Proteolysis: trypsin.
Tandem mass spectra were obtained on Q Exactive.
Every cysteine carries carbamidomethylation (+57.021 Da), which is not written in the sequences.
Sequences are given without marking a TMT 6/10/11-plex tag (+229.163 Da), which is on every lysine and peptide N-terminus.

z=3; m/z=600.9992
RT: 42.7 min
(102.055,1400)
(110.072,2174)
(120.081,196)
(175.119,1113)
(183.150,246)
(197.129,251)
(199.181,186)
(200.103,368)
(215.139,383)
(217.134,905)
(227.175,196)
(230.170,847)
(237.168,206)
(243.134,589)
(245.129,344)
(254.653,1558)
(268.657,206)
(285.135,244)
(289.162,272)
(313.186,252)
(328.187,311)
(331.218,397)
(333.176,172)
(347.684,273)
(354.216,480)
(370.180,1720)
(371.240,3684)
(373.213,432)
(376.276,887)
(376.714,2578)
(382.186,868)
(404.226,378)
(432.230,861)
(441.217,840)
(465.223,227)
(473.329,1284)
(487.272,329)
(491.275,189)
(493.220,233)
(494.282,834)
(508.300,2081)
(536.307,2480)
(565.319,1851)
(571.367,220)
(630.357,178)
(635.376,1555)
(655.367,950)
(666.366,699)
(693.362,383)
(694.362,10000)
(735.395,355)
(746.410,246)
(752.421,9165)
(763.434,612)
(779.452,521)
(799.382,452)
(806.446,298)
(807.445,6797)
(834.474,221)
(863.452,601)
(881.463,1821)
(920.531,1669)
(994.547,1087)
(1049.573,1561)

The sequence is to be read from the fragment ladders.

Charge 3+ and m/z 600.9992 put the neutral mass of the precursor at 1799.976 Da.

The y-ion series, read from the C-terminus, with a start of 19.018 (water plus a proton):
y1 175.119: +156.101 = R
y3 371.240: +196.121 = a gap (could be P + V, in either order)
y4 508.300: +137.060 = H
y5 655.367: +147.067 = F
y6 752.421: +97.054 = P
y7 881.463: +129.042 = E
y8 994.547: +113.084 = L/I
Difference between MH+ and the last y ion: 806.44 = a gap that this step does not resolve

b series | from N-terminus | start H+ (1.007):
b1 331.218: +330.211 = T with the terminal +229.16
b2 494.282: +163.064 = Y
b3 565.319: +71.037 = A
b4 694.362: +129.043 = E
b5 807.445: +113.083 = L/I
b6 920.531: +113.086 = L/I
b7 1049.573: +129.042 = E

From these steps alone: TYAELLEPFH{196.121}R. L is written for L/I.

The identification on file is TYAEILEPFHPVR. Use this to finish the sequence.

196.121 = PV (calculated 196.121)
The peptide's calculated mass is 1799.977 Da.

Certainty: firm, 99%
Peak labels: 102.055: E immonium, 110.072: H immonium, 120.081: F immonium, 175.119: y1, 197.129: PV internal, 199.181: IL-CO internal, 215.139: EI-CO internal, 217.134: PF-CO internal, 227.175: IL internal, 230.170: intact tag, 243.134: EI internal, 245.129: PF internal, 254.653: y4^2+, 285.135: FH internal, 328.187: y5^2+, 331.218: b1, 354.216: y3-NH3, 371.240: y3, 376.714: y6^2+, 382.186: PFH internal, 432.230: y7-H2O^2+, 491.275: y4-NH3, 494.282: b2, 508.300: y4, 565.319: b3, 655.367: y5, 666.366: a4, 694.362: b4, 735.395: y6-NH3, 752.421: y6, 779.452: a5, 807.445: b5, 863.452: y7-H2O, 881.463: y7, 920.531: b6, 994.547: y8, 1049.573: b7